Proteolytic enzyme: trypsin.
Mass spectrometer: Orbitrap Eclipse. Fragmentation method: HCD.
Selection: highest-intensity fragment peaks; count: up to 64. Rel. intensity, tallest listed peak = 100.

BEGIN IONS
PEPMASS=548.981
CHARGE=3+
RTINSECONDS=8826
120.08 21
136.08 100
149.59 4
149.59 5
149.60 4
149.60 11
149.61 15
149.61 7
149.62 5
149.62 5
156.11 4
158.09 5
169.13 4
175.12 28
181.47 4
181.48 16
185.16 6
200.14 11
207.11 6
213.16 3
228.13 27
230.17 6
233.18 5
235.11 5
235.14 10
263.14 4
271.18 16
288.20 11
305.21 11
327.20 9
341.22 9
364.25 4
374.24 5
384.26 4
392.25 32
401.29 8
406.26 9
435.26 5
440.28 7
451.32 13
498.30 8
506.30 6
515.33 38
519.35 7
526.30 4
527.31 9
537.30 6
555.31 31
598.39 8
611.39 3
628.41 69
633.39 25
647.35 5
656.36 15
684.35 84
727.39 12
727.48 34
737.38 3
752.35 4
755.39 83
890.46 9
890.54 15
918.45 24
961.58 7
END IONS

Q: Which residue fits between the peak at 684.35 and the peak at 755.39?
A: The spacing of 71.04 matches alanine (A), whose residue mass is 71.04.

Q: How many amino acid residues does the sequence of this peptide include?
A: 11 residues long.

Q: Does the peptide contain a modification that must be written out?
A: Yes, the peptide carries a TMTpro tag on the N-terminus.

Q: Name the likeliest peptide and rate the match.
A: (tmtpro)-SYEAYVLNIIR
Chance of being right: 0.99
Competing matches: none

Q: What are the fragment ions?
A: imm(Y) at 136.08, y1-17 at 158.09, y1 at 175.12, internal VL-28 at 185.16, internal LN-28 at 200.14, internal AY-28 at 207.11, internal VL at 213.16, internal LN at 228.13, internal AY at 235.11, internal YV-28 at 235.14, internal YV at 263.14, y2-17 at 271.18, y2 at 288.20, cleaved tag at 305.21, internal VLN at 327.20, internal LNI at 341.22, y3-17 at 384.26, b1 at 392.25, y3 at 401.29, internal VLNI at 440.28, y4-17 at 498.30, y4 at 515.33, a2 at 527.31, b2-18 at 537.30, b2 at 555.31, y5-17 at 611.39, y5 at 628.41, a3 at 656.36, b3 at 684.35, a4 at 727.39, y6 at 727.48, b4-18 at 737.38, b4 at 755.39, a5 at 890.46, y7 at 890.54, b5 at 918.45, y8 at 961.58

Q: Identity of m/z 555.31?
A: The ion b2 gives the peak at m/z 555.31; it corresponds to the first 2 residues (SY), charge 1+.

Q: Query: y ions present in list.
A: y1, y2, y3, y4, y5, y6, y7 and y8.